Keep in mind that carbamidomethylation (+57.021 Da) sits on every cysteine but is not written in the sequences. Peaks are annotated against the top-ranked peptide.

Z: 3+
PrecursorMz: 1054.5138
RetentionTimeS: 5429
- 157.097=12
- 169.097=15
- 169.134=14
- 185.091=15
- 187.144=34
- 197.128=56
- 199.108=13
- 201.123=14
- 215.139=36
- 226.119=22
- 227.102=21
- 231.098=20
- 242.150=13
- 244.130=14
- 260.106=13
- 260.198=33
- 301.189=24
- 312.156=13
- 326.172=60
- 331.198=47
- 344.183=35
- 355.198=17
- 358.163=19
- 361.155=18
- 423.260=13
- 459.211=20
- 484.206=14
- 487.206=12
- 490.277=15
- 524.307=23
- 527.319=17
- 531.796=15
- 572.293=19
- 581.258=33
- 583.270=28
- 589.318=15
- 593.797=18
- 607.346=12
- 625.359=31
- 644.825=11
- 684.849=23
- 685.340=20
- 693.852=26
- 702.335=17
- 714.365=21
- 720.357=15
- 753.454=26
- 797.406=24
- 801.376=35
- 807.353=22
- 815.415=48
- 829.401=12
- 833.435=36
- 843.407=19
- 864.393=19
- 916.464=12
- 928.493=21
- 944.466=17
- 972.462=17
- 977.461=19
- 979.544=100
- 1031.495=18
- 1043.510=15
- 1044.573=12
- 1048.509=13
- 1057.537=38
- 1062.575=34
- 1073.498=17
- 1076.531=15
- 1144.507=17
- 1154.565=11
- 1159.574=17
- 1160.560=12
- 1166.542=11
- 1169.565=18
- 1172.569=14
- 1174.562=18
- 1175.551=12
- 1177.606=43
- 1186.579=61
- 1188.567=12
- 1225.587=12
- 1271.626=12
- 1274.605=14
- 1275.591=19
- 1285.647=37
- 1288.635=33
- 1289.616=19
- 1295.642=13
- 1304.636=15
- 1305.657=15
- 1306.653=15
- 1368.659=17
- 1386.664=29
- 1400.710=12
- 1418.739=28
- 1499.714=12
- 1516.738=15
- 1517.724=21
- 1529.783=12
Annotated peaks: 260.20 y2, 423.26 y3, 524.31 y4, 625.36 y5, 753.45 y6, 979.54 y8, 490.28 y8 2+, 1160.56 y9, 1275.59 y10, 702.34 y11 2+, 1516.74 y12, 1295.64 y21 2+, 215.14 b2, 344.18 b3, 572.29 b5, 815.42 b7, 928.49 b8, 1057.54 b9, 1186.58 b10, 593.80 b10 2+, 1285.65 b11, 693.85 b12 2+, 1517.72 b13, 607.35 y5-H2O, 1062.58 y9-H3PO4, 531.80 y9-H3PO4 2+, 1177.61 y10-H3PO4, 589.32 y10-H3PO4 2+, 1305.66 y11-H3PO4, 1418.74 y12-H3PO4, 197.13 b2-H2O, 326.17 b3-H2O, 797.41 b7-H2O, 1169.57 b10-NH3, 684.85 b12-H2O 2+, 685.34 b12-NH3 2+, 1499.71 b13-H2O, 187.14 a2, 1048.51 precursor-H2O 3+, 199.11 internal-PE-CO, 201.12 internal-VT, 227.10 internal-PE, 231.10 internal-TE, 242.15 internal-QL, 244.13 internal-DK, 260.11 internal-MQ, 331.20 internal-KTT, 355.20 internal-PEK, 358.16 internal-ELD, 361.16 internal-TMQ, 459.21 internal-TELD, 487.21 internal-DLEE, 720.36 internal-PEKTTY, 1306.65 y11-H3PO4 13C
Ranking:
1) ITELDKDLEEVTMQLQDT(+79.97)PEKTTYIK (confidence 99%)
Modifications: phosphorylation on T18 | Calculated monoisotopic mass: 3160.5138 Da | Mass error: +1.8 ppm | Bonds covered: 20 of 25 | Source protein: Gamma-aminobutyric acid type B receptor subunit 2 (Gabbr2, Q80T41) | Location: 801-826 | Precursor neutral mass: 3160.520 Da | Stretches of unproven order: I1-T2, L4-D5, K6-D7, P19-E20, I25-K26

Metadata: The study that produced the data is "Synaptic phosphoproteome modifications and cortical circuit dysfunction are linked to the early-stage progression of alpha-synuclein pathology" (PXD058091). In terms of species, the sample is from Mus musculus. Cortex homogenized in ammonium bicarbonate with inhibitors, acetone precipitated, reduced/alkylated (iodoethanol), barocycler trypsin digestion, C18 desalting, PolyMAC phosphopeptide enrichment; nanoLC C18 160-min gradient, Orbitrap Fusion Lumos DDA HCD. Conditions of this sample: strain: C57; material: sensorimotor cortex homogenate; treatment: monomeric alpha-synuclein (control); time: 3 months post-injection; extract: phosphopeptide enrichment (PolyMAC). Proteolysis: trypsin. Precursors were fragmented using HCD; instrument: Orbitrap Fusion Lumos.